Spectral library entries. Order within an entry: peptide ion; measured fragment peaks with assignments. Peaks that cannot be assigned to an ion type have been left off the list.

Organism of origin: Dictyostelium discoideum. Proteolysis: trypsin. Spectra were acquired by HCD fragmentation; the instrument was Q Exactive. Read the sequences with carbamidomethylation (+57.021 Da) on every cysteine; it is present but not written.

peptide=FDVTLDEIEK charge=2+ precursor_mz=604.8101
84.082;0.08 [Imm-K-17] 86.097;0.58 [Imm-L/I] 102.056;0.06 [Imm-E] 120.081;1.00 [Imm-F] 129.103;0.07 [y1-18] 130.087;0.06 [y1-17] 147.113;0.09 [y1] 173.129;0.03 [int VT-28]
187.144;0.06 [int TL-28] 201.124;0.09 [int VT] 215.140;0.06 [int TL] 229.119;0.02 [int LD] 235.109;0.33 [a2] 245.077;0.08 [int DE] 258.146;0.09 [y2-18] 263.104;0.47 [b2]
276.158;0.08 [y2] 330.168;0.09 [int TLD] 358.164;0.11 [int LDE] 389.242;0.09 [y3] 459.210;0.10 [int TLDE] 500.275;0.02 [y4-18] 518.284;0.08 [y4] 746.396;0.19 [y6]
847.443;0.23 [y7] 946.515;0.12 [y8] 1061.538;0.06 [y9]
How sure: 99%